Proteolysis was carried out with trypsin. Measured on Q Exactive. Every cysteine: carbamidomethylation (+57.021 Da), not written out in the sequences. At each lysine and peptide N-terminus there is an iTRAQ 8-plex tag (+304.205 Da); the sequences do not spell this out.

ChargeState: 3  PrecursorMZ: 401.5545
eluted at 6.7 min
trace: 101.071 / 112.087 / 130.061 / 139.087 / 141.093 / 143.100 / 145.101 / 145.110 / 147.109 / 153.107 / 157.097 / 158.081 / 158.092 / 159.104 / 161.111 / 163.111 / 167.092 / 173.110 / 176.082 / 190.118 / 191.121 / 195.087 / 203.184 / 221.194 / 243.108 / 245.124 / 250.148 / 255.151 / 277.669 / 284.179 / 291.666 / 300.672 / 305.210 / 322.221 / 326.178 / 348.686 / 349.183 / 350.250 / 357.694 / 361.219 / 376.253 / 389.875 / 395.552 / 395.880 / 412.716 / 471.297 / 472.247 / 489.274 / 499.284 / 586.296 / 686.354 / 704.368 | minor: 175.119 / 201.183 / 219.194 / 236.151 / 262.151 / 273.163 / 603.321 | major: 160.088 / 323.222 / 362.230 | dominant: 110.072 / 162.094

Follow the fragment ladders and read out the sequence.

Taking the precursor at m/z 401.5545 with its charge of 3+, we get a neutral mass of 1201.642 Da.

The y ions, taken from the C-terminus, build up from water plus a proton (19.018):
y1 175.119: +156.101 = R
y2 262.151: +87.032 = S
y3 361.219: +99.068 = V
y4 489.274: +128.055 = Q
y5 603.321: +114.047 = N
y6 704.368: +101.047 = T
Step from the last y ion to MH+: 498.28 = a gap that could be G + H, after taking off the terminal +304.21

Take a proton (1.007) as the start and read the b series from the N-terminus:
b1 362.230: +361.223 = G with the terminal +304.21
b2 499.284: +137.054 = H

The peptide assignment is GHTNQVSR, for which the calculated mass is 1201.647 Da.

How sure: 0.99
Ion assignments: {"immonium H": 110.072, "b(1)+": 362.230, "y(1)+": 175.119, "y(5)+": 603.321, "y(2)+": 262.151, "y(6)+": 704.368, "b(2)++": 250.148, "y(3)+": 361.219, "b(4)-H2O++": 348.686, "y(4)+": 489.274, "b(3)++": 300.672, "b(3)-H2O++": 291.666, "immonium R-NH3": 112.087, "a(2)+": 471.297, "y(1)-NH3+": 158.092, "y(2)-NH3+": 245.124, "y(4)-NH3+": 472.247, "b(4)-NH3++": 349.183, "b(2)+": 499.284, "intact tag": 305.210, "y(5)-NH3+": 586.296, "precursor-H2O+++": 395.552, "immonium Q": 101.071, "y(6)-H2O+": 686.354, "b(4)++": 357.694, "b(5)-H2O++": 412.716, "precursor-NH3+++": 395.880}